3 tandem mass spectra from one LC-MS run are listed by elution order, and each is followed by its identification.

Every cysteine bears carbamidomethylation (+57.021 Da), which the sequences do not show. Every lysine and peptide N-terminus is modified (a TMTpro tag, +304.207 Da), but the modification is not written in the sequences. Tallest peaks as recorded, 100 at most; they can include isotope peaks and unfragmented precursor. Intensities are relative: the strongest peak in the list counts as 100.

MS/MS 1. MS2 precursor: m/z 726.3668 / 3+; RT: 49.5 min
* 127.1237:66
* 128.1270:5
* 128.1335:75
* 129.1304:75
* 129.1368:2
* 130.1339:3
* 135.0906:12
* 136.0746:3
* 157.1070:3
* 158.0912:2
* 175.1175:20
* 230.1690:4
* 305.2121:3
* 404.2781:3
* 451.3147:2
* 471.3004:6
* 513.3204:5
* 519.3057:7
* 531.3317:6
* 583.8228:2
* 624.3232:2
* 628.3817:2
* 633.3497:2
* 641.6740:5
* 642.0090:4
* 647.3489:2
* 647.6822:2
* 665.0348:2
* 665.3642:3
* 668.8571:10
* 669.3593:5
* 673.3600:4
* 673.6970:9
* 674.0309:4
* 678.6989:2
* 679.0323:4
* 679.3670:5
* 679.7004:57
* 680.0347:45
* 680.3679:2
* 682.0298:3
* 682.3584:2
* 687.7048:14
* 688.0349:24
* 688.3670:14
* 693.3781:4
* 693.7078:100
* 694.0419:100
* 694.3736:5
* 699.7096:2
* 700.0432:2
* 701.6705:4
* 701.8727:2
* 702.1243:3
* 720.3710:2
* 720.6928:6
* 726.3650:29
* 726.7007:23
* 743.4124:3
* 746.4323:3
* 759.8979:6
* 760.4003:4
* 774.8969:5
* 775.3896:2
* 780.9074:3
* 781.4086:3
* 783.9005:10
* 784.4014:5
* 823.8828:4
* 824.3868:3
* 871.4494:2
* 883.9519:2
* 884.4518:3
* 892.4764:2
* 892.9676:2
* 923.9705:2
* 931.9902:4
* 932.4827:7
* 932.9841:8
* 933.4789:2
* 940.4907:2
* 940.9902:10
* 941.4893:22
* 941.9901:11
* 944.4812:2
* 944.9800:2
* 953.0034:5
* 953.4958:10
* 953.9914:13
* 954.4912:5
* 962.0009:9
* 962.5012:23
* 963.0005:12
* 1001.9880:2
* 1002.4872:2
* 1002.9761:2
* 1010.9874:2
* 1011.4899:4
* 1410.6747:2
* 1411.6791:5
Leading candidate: VDNLTYRTS(ph)PDSLRR
Posterior probability: 90%
Not ruled out: VDNLTYRT(ph)SPDSLRR, probability 5%
The site of the modification is ambiguous.
Elemental formula: C83[13C]7H151N26[15N]2O32P
Calculated mass: 2176.0962 Da
Order not fixed by the main ion series: T5-R7, T8-S9, P10-D11, S12-R14
Ions assigned under the best match: 127.1237 -> reporter ion | 128.1270 -> reporter ion | 128.1335 -> reporter ion | 129.1304 -> reporter ion | 129.1368 -> reporter ion | 130.1339 -> reporter ion | 136.0746 -> imm. Y | 157.1070 -> y1-H2O | 158.0912 -> y1-NH3 | 175.1175 -> y1 | 305.2121 -> whole tag | 404.2781 -> b1 | 513.3204 -> y4-H2O | 519.3057 -> b2 | 531.3317 -> y4 | 583.8228 -> b7^2 | 633.3497 -> b3 | 668.8571 -> b9-H3PO4^2 | 669.3593 -> b9-H3PO4^2 M+1 | 693.7078 -> parent-H3PO4^3 | 694.0419 -> parent-H3PO4^3 M+1 | 694.3736 -> parent-H3PO4^3 M+2 | 720.3710 -> parent-H2O^3 | 720.6928 -> parent-NH3^3 | 726.3650 -> parent^3 | 726.7007 -> parent^3 M+1 | 743.4124 -> y6 | 746.4323 -> b4 | 774.8969 -> b11-H3PO4^2 | 780.9074 -> y13-H3PO4^2 | 781.4086 -> y13-H3PO4^2 M+1 | 823.8828 -> b11^2 | 824.3868 -> b11^2 M+1 | 953.0034 -> b14-H3PO4^2 | 1001.9880 -> b14^2 | 1002.4872 -> b14^2 M+1

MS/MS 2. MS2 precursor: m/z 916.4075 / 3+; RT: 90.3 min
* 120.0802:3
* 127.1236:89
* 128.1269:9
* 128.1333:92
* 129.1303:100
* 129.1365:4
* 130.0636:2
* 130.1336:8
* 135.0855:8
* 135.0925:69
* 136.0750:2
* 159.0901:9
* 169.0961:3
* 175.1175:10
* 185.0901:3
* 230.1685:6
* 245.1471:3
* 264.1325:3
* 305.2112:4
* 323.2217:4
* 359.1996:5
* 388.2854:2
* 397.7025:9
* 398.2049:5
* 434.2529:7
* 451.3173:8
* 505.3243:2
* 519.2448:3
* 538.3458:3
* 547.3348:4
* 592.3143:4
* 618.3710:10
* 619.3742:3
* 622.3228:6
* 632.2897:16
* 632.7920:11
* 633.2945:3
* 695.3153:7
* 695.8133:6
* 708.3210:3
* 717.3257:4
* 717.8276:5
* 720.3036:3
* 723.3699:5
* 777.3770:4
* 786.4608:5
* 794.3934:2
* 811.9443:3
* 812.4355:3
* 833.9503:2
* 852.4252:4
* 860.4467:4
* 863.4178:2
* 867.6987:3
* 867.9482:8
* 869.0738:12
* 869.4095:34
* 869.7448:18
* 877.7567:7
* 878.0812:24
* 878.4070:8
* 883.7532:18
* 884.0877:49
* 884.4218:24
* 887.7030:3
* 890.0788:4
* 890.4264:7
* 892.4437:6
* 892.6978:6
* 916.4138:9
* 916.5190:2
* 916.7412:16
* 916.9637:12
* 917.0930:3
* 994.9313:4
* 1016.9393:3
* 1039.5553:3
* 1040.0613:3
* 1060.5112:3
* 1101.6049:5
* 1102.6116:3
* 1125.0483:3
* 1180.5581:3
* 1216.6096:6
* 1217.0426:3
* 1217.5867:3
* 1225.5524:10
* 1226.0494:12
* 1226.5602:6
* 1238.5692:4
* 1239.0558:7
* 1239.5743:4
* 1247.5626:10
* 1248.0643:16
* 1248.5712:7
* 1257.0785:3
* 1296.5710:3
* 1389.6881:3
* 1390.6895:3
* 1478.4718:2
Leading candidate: ELAPAWEDTS(ph)PEQDNRYWR
Posterior probability: 95%
Elemental formula: C112[13C]7H173N30[15N]2O41P
Calculated mass: 2746.2349 Da
Order not fixed by the main ion series: P4-A5, W6-D8, T9-S10, P11-E12, Q13-D14, N15-W18
Ions assigned: 127.1236 -> reporter ion | 128.1269 -> reporter ion | 128.1333 -> reporter ion | 129.1303 -> reporter ion | 129.1365 -> reporter ion | 130.1336 -> reporter ion | 136.0750 -> imm. Y | 159.0901 -> imm. W | 175.1175 -> y1 | 305.2112 -> whole tag | 397.7025 -> y5^2 | 398.2049 -> y5^2 M+1 | 434.2529 -> b1 | 519.2448 -> y7^2 | 547.3348 -> b2 | 618.3710 -> b3 | 619.3742 -> b3 M+1 | 632.2897 -> y9^2 | 632.7920 -> y9^2 M+1 | 633.2945 -> y9^2 M+2 | 717.3257 -> y11-H3PO4^2 | 717.8276 -> y11-H3PO4^2 M+1 | 777.3770 -> y5-NH3 | 786.4608 -> b5 | 794.3934 -> y5 | 883.7532 -> parent-H3PO4^3 | 884.0877 -> parent-H3PO4^3 M+1 | 884.4218 -> parent-H3PO4^3 M+2 | 916.4138 -> parent^3 | 916.7412 -> parent^3 M+1 | 1216.6096 -> b8

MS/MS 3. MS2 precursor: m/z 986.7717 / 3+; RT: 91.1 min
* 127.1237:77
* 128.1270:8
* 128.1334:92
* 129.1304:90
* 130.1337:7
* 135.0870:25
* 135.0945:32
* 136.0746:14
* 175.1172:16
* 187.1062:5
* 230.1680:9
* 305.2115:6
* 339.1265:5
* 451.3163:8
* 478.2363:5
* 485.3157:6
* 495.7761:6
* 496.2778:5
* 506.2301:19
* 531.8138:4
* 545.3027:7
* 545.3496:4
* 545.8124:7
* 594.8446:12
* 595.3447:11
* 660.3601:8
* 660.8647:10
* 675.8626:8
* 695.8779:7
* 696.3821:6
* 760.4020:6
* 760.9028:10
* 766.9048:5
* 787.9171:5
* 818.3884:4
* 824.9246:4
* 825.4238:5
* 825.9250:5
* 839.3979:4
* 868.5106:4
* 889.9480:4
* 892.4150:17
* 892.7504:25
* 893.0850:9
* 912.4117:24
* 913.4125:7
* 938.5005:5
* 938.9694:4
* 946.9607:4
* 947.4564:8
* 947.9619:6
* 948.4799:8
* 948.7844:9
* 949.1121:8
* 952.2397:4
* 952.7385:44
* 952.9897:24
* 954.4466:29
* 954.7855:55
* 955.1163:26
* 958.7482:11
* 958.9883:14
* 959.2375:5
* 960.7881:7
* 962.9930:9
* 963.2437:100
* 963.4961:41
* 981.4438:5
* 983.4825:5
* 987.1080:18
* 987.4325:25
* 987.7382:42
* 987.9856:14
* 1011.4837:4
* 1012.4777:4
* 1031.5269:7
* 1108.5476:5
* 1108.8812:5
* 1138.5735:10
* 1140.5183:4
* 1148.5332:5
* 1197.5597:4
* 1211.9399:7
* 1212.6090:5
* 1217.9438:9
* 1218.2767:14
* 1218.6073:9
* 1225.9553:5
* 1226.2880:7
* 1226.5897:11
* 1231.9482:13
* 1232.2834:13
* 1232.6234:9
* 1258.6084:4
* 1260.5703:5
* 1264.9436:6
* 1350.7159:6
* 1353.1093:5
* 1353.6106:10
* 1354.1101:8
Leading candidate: GRTLEEVVMAEEEDEGTDRPGS(ph)PA
Posterior probability: 90%
Elemental formula: C112[13C]7H194N31[15N]2O50PS
Calculated mass: 2957.3286 Da
Order not fixed by the main ion series: G1-E6, E13-D14, G16-S22, P23-A24
Ions assigned: 127.1237 -> reporter ion | 128.1270 -> reporter ion | 128.1334 -> reporter ion | 129.1304 -> reporter ion | 130.1337 -> reporter ion | 187.1062 -> y2 | 305.2115 -> whole tag | 495.7761 -> b6^2 | 496.2778 -> b6^2 M+1 | 545.3027 -> b7^2 | 594.8446 -> b8^2 | 595.3447 -> b8^2 M+1 | 660.3601 -> b9^2 | 660.8647 -> b9^2 M+1 | 695.8779 -> b10^2 | 696.3821 -> b10^2 M+1 | 760.4020 -> b11^2 | 760.9028 -> b11^2 M+1 | 824.9246 -> b12^2 | 825.4238 -> b12^2 M+1 | 825.9250 -> b12^2 M+2 | 839.3979 -> y9-H3PO4 | 946.9607 -> b14^2 | 947.4564 -> b14^2 M+1 | 947.9619 -> b14^2 M+2 | 1011.4837 -> b15^2

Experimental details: Species in the dataset: Homo sapiens and Bos taurus. Recorded for this sample: strain: Expi293; material: cell line tryptic peptides; treatment: pooled quench conditions; extract: phosphopeptide enriched (Zr IMAC); pooled channels: Tris, hydroxylamine, methylamine quench. Protein cleavage by trypsin. Spectra from Orbitrap Ascend, fragmentation method HCD.